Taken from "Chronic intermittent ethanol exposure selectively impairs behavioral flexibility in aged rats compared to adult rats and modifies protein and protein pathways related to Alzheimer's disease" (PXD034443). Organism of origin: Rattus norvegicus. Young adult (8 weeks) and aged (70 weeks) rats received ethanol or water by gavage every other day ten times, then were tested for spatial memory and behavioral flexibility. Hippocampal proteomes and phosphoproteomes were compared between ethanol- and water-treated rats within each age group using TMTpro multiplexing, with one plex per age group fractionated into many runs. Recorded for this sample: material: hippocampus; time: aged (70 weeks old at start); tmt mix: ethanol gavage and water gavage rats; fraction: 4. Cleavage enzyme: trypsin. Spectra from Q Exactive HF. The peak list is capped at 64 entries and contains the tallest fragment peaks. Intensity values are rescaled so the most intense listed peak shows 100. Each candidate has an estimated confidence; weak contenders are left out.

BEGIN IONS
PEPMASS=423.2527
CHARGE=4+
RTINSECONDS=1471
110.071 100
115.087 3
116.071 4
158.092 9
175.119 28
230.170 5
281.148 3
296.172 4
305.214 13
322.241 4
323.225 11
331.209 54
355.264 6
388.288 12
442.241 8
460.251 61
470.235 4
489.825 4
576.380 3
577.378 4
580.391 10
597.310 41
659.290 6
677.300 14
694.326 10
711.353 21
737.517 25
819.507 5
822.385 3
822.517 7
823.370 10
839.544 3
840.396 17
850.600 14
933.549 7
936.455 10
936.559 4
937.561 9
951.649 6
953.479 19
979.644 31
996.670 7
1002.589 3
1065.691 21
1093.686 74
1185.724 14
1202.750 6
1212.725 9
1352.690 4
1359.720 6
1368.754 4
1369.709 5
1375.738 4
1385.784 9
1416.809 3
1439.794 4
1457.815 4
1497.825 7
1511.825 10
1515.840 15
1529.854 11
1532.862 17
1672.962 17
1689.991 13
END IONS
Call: [+304.2071]-K[+304.2071]IENHEGVR
Assignment confidence: 99%
Other possibilities: nothing close
Modifications: a TMTpro tag on the N-terminus and a TMTpro tag on K1; Formula: C61[13C]14H126N18[15N]4O21; Precursor error: -0.1 ppm; Explained intensity: 68%; Backbone bonds with an ion: 8 of 8; Measured neutral mass: 1688.982 Da; Peptide ends: one end was not made by the enzyme; Residues whose order the peaks leave open: none
Explained peaks:
imm H	110.071
y1-NH3	158.092
y1	175.119
cleaved tag	305.214
y3	331.209
y4-H2O	442.241
y4	460.251
y5	597.310
y6-NH3	694.326
y6	711.353
b1	737.517
y7-H2O	822.385
y7-NH3	823.370
y7	840.396
b2	850.600
y8-NH3	936.455
a3	951.649
y8	953.479
b3	979.644
a4	1065.691
b4	1093.686
b5-H2O	1212.725
b7	1416.809
p	1689.991